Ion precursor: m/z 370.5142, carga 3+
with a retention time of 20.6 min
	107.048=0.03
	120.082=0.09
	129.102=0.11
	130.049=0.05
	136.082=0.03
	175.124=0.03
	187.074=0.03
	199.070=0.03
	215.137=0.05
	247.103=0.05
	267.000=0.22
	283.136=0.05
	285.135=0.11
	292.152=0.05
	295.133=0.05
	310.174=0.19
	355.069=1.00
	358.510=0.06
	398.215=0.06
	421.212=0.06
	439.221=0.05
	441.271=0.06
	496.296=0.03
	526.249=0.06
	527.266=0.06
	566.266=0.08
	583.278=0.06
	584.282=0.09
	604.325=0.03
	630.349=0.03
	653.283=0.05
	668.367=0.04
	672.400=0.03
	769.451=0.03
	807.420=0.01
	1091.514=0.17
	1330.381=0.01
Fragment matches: y2 +YK = 310.174; y3 +E = 439.221; y4 +S = 526.249; y5 +G = 583.278; b2 +FH = 285.135; b3 +L = 398.215; b4 +E = 527.266; b5 +G = 584.282; y1-18 = 129.102; y3-18 = 421.212; y5-18(2+) = 283.136; b5-18 = 566.266; Imm-F = 120.082
First choice: FHLEGSEYK
Assignment confidence: very strong
Calculated monoisotopic mass: 1108.5189 Da
Precursor mass error: +1.7 ppm
Explained intensity: 33%
Protein match: F-box protein At5g39250 (LOC101497013, A0A1S2XJD8)
Organism: Cicer arietinum
Measured neutral mass: 1108.521 Da
Order not shown by the fragments: F1-H2, Y8-K9

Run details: The biological material was derived from Cicer arietinum. Protein cleavage by trypsin. Acquired on TripleTOF 6600.